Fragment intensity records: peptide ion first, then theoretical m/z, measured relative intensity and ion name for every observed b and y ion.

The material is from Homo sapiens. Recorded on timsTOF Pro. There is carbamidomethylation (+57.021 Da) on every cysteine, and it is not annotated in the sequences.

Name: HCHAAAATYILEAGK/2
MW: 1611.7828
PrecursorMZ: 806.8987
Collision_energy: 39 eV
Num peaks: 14
298.10 76 b2
404.21 76 y4
435.16 72 b3
506.19 90 b4
517.30 100 y5
577.23 64 b5
630.38 57 y6
648.27 28 b6
719.30 28 b7
793.45 47 y7
820.35 13 b8
1107.60 14 y11
1315.70 38 y13
1409.66 28 b13

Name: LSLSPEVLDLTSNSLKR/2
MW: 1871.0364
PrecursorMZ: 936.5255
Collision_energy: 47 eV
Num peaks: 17
303.21 55 y2
314.21 33 b3
401.24 100 b4
498.29 12 b5
503.33 44 y4
617.37 11 y5
627.33 63 b6
704.40 42 y6
726.40 40 b7
805.45 58 y7
918.54 84 y8
954.51 46 b9
1033.56 65 y9
1146.65 67 y10
1245.72 28 y11
1374.76 12 y12
1471.81 25 y13

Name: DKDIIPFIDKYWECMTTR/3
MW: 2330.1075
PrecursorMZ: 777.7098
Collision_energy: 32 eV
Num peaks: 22
244.13 53 b2
359.16 43 b3
399.17 58 y6++
472.24 82 b4
573.74 32 y8++
585.32 100 b5
637.79 15 y9++
668.29 12 y5
674.86 12 b11++
682.38 57 b6
695.30 41 y10++
797.33 31 y6
829.45 32 b7
873.90 99 y13++
930.44 59 y14++
942.53 11 b8
977.96 11 b15++
983.41 12 y7
986.99 44 y15++
1044.50 76 y16++
1146.47 39 y8
1185.65 24 b10

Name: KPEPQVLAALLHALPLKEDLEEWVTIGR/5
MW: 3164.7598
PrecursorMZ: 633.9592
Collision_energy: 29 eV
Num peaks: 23
345.22 30 y3
396.73 31 b7++
432.25 36 b8++
446.27 100 y4
452.25 39 b4
467.77 14 b9++
524.31 27 b10++
545.34 33 y5
580.31 20 b5
679.38 32 b6
684.90 33 b13++
731.42 30 y6
741.45 18 b14++
789.97 19 b15++
792.46 44 b7
842.95 7 y14++
860.46 18 y7
910.56 8 b17++
935.01 23 y16++
975.08 43 b18++
1047.62 41 b10
1160.70 24 b11
1218.18 41 b22++

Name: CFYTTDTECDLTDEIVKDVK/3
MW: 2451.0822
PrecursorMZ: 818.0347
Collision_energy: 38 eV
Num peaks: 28
246.18 100 y2
308.11 73 b2
361.21 34 y3
415.75 31 y7++
471.17 63 b3
489.30 52 y4
523.79 28 y9++
572.22 17 b4
580.33 49 y10++
588.37 43 y5
637.85 41 y11++
701.46 25 y6
717.86 27 y12++
788.29 29 b6
830.50 16 y7
832.91 25 y14++
889.34 30 b7
890.42 15 y15++
940.94 55 y16++
945.53 36 y8
991.47 58 y17++
1046.57 30 y9
1073.00 67 y18++
1146.53 25 y19++
1159.66 13 y10
1178.41 30 b9
1274.68 29 y11
1434.71 24 y12

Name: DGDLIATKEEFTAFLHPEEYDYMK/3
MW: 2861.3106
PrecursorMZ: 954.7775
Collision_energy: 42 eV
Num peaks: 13
288.08 67 b3
401.17 60 b4
514.25 72 b5
556.24 100 y4
585.29 60 b6
606.26 89 y9++
943.47 55 b9
960.43 75 y15++
1024.95 15 y16++
1074.44 32 y8
1139.52 43 y18++
1175.04 16 y19++
1211.50 35 y9

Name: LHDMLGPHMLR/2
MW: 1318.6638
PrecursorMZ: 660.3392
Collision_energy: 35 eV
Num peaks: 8
366.18 61 b3
497.22 100 b4
556.30 48 y4
610.30 68 b5
653.36 34 y5
710.38 32 y6
823.46 15 y7
1069.53 30 y9

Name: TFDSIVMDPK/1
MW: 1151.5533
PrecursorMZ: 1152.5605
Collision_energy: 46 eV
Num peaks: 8
364.15 21 b3
451.18 90 b4
490.23 50 y4
564.27 100 b5
589.30 42 y5
663.33 92 b6
789.42 21 y7
909.40 38 b8

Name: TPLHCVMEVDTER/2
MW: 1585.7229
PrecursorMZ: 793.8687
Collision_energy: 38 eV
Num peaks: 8
405.21 19 y3
449.25 71 b4
520.24 46 y4
748.35 97 y6
879.39 100 y7
978.46 29 y8
1138.49 9 y9
1275.55 41 y10

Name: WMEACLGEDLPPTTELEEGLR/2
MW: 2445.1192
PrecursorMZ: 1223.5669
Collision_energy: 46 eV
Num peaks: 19
345.22 100 y3
447.17 41 b3
474.27 13 y4
518.21 53 b4
603.31 56 y5
678.24 51 b5
716.39 82 y6
791.32 54 b6
848.34 44 b7
946.48 28 y8
977.39 27 b8
1047.53 26 y9
1092.41 28 b9
1144.58 34 y10
1205.50 12 b10
1241.64 32 y11
1354.72 74 y12
1469.75 84 y13
1655.81 13 y15